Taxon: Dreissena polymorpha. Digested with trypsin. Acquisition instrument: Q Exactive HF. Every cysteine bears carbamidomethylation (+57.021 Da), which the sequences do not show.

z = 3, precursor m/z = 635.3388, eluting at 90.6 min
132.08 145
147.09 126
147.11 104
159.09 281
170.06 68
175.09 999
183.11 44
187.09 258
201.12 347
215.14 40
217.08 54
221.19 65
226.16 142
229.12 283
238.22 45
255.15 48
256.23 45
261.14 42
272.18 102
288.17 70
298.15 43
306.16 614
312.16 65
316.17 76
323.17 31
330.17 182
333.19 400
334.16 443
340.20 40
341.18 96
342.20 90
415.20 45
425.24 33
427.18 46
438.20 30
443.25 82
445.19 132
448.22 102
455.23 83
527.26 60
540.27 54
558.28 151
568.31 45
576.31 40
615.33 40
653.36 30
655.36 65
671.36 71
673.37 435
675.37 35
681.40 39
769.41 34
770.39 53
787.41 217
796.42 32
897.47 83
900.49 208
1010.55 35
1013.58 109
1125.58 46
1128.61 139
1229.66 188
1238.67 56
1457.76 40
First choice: FWLDITDLLNPKDWK - 50%; alternatively FWIDITDLLNPKDWK - 50%
The sequence fits with Ile and with Leu.
Peak identities, taking the likeliest candidate:
132.08 145 ?
147.09 126 ?
147.11 104 y1
159.09 281 immonium W
170.06 68 ?
175.09 999 ?
183.11 44 ?
187.09 258 ?
201.12 347 internal LD-CO
215.14 40 internal IT
217.08 54 internal TD
221.19 65 ?
226.16 142 internal PK
229.12 283 internal LD
238.22 45 ?
255.15 48 ?
256.23 45 ?
261.14 42 ?
272.18 102 ?
288.17 70 ?
298.15 43 ?
306.16 614 a2
312.16 65 internal DIT-H2O
316.17 76 y2-NH3
323.17 31 ?
330.17 182 internal DIT
333.19 400 y2
334.16 443 b2
340.20 40 internal NPK
341.18 96 internal PKD
342.20 90 internal LDI
415.20 45 internal WLD
425.24 33 ?
427.18 46 ?
438.20 30 ?
443.25 82 internal LDIT
445.19 132 internal DITD
448.22 102 y3
455.23 83 internal NPKD
527.26 60 internal PKDW
540.27 54 ?
558.28 151 ?
568.31 45 ?
576.31 40 y4
615.33 40 y10^2
653.36 30 ?
655.36 65 y5-H2O
671.36 71 ?
673.37 435 y5
675.37 35 ?
681.40 39 ?
769.41 34 y6-H2O
770.39 53 y6-NH3
787.41 217 y6
796.42 32 ?
897.47 83 ?
900.49 208 y7
1010.55 35 ?
1013.58 109 y8
1125.58 46 ?
1128.61 139 y9
1229.66 188 y10
1238.67 56 ?
1457.76 40 y12